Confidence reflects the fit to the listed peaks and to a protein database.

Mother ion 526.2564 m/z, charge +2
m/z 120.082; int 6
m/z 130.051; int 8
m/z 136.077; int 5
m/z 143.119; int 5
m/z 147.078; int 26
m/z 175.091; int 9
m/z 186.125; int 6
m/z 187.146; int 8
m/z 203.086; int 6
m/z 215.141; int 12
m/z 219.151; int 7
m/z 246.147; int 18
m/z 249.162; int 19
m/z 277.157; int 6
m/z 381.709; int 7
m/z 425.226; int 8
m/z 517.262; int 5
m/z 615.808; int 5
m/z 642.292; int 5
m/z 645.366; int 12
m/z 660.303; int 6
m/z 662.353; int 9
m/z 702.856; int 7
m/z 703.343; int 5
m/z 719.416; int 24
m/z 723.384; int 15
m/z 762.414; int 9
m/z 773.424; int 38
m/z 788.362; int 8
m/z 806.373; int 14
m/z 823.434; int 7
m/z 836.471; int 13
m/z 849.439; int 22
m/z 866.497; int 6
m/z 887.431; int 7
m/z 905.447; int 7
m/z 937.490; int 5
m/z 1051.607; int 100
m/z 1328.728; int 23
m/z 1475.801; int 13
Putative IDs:
* EAGTFTAQVQ | low, 55%
Assigned peaks:
y1 147.078
y2 246.147
b8 806.373
b9 905.447
y1-NH3 130.051
b7-H2O 660.303
b8-H2O 788.362
b9-H2O 887.431
F immonium 120.082

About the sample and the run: Taxon: Diplonema papillatum. Sample conditions: strain: ATCC 50162; material: cells; medium: ocean salt medium with 1% horse serum and 0.04% yeast extract; time: late exponential phase. Proteolysis: trypsin. Measured on LTQ Orbitrap Elite. The peak lists were processed by MaxQuant, which moves fragments of known charge to their 1+ m/z.